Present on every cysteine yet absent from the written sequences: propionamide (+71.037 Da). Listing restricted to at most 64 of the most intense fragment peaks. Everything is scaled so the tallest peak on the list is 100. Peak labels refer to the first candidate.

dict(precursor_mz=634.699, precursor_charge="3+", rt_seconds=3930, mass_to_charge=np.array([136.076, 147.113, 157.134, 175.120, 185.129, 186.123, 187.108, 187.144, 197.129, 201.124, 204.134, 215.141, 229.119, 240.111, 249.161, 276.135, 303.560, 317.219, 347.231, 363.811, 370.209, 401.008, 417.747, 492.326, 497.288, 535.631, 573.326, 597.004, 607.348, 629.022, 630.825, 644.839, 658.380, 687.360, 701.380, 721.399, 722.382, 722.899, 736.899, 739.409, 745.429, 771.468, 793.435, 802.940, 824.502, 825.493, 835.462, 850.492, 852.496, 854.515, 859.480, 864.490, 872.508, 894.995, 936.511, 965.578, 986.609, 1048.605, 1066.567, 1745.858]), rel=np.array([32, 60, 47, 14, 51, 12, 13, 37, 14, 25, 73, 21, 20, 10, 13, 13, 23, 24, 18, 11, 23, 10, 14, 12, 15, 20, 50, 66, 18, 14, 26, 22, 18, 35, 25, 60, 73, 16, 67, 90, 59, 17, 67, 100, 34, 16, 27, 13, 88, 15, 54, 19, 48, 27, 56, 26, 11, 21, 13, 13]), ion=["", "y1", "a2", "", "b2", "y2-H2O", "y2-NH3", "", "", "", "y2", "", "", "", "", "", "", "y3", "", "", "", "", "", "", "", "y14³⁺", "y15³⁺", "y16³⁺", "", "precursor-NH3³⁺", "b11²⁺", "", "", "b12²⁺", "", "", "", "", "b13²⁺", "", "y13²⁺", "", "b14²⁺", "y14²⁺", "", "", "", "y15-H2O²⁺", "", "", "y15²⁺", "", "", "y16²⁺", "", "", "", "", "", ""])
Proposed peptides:
1) LAIDHENVRPDIVLLGK (0.99)
Monoisotopic mass: 1901.0734 Da
Explained intensity: 46%
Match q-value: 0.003
Protein match: Ornithine aminotransferase, mitochondrial (OAT, Q3ZCF5)
Species: Bos taurus
Peptide ends: one end was not made by the enzyme

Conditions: Taxonomy: Bos taurus. Conditions of this sample: strain: German Holstein; material: kidney cortex and medulla; medium: total mixed ration, 15% crude protein. enzyme=trypsin. The instrument was Q Exactive HF.